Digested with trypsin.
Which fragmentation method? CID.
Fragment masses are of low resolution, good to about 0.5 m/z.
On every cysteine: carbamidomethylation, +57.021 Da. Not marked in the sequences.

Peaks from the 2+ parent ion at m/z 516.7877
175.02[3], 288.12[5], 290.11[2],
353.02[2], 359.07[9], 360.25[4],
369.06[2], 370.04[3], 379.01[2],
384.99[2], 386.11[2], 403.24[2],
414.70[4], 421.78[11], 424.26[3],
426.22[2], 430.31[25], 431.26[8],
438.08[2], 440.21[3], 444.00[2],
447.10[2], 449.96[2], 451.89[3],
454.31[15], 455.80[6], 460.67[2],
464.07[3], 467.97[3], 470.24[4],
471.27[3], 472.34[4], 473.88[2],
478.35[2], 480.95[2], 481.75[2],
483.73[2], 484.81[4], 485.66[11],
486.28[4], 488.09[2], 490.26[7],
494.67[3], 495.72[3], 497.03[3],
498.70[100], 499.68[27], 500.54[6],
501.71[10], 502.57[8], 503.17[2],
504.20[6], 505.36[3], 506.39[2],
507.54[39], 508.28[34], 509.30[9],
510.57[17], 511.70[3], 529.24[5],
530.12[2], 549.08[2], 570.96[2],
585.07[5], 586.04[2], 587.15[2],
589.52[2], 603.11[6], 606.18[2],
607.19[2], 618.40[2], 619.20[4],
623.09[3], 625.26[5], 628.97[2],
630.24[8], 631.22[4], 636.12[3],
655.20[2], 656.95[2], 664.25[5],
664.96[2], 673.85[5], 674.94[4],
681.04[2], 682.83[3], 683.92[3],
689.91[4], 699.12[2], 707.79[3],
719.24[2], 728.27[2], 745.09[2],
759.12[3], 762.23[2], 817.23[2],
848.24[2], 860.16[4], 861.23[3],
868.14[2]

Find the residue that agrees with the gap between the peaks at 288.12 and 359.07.
The spacing of 70.95 matches alanine (A), whose residue mass is 71.04.

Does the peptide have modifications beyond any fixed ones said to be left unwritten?
None.

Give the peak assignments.
175.02 [y1 +R]; 288.12 [y2 +L]; 359.07 [y3 +A]; 430.31 [y4 +A]; 529.24 [y5 +V]; 630.24 [y6 +T]; 504.20 [b5]; 603.11 [b6 +V]; 421.78 [y8-H2O 2+]; 507.54 [precursor-H2O 2+]; 431.26 [y4 iso1]; 505.36 [b5 iso1]; 530.12 [y5 iso1]; 631.22 [y6 iso1]

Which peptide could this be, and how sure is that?
ATTETVAALR (confidence 99%)

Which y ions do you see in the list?
y1, y2, y3, y4, y5 and y6.

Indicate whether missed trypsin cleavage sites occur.
The peptide contains none.

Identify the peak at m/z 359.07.
m/z: 359.07 | Ion: y3 | Description: the last 3 residues (ALR), charge 1+